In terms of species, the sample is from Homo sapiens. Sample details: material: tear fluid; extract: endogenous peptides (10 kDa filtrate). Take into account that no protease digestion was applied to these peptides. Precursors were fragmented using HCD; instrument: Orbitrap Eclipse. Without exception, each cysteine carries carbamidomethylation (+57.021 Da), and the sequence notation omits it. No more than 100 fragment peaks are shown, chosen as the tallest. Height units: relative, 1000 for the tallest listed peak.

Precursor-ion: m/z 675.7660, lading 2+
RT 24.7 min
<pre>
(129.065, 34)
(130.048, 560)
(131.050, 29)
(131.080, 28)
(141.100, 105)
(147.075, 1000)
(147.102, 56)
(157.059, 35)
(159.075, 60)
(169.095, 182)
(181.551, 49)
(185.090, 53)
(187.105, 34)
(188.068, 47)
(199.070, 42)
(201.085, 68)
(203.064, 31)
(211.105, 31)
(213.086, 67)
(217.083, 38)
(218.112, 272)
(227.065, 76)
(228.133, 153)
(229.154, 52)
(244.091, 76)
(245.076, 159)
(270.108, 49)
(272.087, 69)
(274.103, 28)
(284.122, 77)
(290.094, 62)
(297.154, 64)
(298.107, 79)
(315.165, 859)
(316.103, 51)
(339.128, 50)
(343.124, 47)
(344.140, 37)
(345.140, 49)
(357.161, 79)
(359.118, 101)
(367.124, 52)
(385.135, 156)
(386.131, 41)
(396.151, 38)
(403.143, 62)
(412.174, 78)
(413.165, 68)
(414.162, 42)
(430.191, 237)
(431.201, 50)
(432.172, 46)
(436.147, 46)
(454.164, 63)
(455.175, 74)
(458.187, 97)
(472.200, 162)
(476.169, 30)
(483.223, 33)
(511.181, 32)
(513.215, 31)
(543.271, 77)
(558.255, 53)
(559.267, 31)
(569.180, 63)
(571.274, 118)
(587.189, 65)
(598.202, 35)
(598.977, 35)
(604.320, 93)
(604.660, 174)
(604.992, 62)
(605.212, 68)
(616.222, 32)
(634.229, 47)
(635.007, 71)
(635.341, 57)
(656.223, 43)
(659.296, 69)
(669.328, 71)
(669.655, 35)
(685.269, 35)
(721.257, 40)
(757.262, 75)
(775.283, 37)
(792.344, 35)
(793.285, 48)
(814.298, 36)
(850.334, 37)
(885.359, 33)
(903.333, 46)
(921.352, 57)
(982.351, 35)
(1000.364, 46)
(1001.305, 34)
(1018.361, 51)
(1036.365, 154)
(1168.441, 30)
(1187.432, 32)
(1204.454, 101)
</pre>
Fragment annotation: y1 147.075; y2 218.112; y3 315.165; y4 430.191; y6 558.255; y7 659.296; b2 245.076; b4 403.143; b8 793.285; b11 1036.365; b13 1204.454; y1-H2O 129.065; y1-NH3 130.048; y2-NH3 201.085; y3-H2O 297.154; y4-NH3 413.165; y5-H2O 483.223; b2-H2O 227.065; b4-H2O 385.135; b6-H2O 587.189; b10-H2O 903.333; b11-H2O 1018.361; a2 217.083; int(AS-CO) 131.080; int(PA-CO) 141.100; int(AS) 159.075; int(PA) 169.095; int(DP-CO) 185.090; int(SD) 203.064; int(DP) 213.086; int(GAD) 244.091; int(DAS) 274.103; int(ADP) 284.122; int(TGAD) 345.140; y1-NH3 isotope 131.050
Peptide call: EDASSDSTGADPAQ
Match confidence: confident, 99%
Modifications: none
Precursor error: -3.3 ppm
Bond coverage: 8 of 13
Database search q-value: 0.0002
Source protein: Extracellular glycoprotein lacritin (LACRT, Q9GZZ8)
Organism: Homo sapiens
Order taken from the database: E1-D2, A3-S4, S5-S7, G9-A10